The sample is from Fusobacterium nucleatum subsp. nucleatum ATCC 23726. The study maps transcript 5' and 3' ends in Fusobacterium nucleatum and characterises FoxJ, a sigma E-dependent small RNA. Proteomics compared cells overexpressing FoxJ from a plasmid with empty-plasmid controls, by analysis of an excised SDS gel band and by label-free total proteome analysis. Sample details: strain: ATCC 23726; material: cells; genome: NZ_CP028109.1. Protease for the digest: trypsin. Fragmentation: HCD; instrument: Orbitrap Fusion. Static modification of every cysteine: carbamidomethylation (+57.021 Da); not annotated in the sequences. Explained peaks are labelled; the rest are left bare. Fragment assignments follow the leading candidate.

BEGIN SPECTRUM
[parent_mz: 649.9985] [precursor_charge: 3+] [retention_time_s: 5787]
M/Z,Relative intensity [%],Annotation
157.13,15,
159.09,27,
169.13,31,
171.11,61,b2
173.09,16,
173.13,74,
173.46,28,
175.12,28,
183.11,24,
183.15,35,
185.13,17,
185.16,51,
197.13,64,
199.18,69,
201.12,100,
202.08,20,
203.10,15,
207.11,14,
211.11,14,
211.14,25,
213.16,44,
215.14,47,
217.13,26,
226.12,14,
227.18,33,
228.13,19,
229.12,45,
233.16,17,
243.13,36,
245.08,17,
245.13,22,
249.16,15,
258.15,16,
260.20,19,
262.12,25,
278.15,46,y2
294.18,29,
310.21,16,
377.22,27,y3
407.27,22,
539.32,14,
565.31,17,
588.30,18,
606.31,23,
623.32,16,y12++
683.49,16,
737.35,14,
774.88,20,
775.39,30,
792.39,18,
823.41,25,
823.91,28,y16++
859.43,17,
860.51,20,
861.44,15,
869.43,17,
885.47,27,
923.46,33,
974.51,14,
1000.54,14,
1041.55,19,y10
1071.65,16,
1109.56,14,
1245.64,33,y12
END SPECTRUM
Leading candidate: VAMSNSLGFGGHNSVIVMK
Estimated confidence: 90%
Modifications: none | Monoisotopic mass: 1946.9706 Da | Mass error: +1.6 ppm | Share of listed intensity explained: 13% | Bond coverage: 6 of 18 | Protein match: 3-oxoacyl-[acyl-carrier-protein] synthase 2 (fabF, D5RC74) | Protein positions: 391-409 | Species: Fusobacterium nucleatum | Precursor neutral mass: 1946.974 Da